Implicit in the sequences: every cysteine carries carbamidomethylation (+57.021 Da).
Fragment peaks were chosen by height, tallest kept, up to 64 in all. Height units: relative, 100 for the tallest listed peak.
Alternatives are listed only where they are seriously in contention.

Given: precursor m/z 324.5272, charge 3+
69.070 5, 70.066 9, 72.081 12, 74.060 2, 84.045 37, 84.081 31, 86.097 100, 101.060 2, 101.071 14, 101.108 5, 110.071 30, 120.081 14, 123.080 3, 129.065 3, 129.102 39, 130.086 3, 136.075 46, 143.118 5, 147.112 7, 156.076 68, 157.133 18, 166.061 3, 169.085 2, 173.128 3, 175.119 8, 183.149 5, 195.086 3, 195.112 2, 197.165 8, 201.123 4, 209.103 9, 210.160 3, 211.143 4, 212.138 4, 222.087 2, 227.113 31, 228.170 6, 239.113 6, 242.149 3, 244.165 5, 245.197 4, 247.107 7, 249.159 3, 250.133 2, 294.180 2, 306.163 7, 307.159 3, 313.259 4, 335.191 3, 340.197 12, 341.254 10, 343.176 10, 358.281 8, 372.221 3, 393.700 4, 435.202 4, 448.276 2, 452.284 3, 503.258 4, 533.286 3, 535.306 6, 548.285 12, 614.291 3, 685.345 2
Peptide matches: {"KVIQYLAH": "99%"}
Molecular formula: C46H74N12O11; Theoretical neutral mass: 970.5600 Da; Intensity explained: 63%; Bonds covered: 6 of 7; Specificity: one end was not made by the enzyme; Order taken from the database: K1-V2
Fragment matches:
ion	m/z
y1	156.08
y2	227.11
y3	340.20
y4	503.26
b2	228.17
b3	341.25
y2-18	209.10
y5-17	614.29
b2-18	210.16
b2-17	211.14
b4-17	452.28
a1	101.11
a3	313.26
int. IQ	242.15
immonium V	72.08
immonium Q-17	84.05
immonium K-17	84.08
immonium L/I	86.10
immonium Q	101.07
immonium H	110.07
immonium Y	136.08

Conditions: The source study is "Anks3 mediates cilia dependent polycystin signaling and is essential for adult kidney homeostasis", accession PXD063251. Organism(s): Mus musculus. The sample: strain: Pkd1 flox/flox; Pax8rtTA; TetOCre; material: primary kidney cell culture; extract: anti-Anks3 immunoprecipitate, 75 kDa gel band. Proteins were subjected to digestion with trypsin. MS instrument: Q Exactive Plus.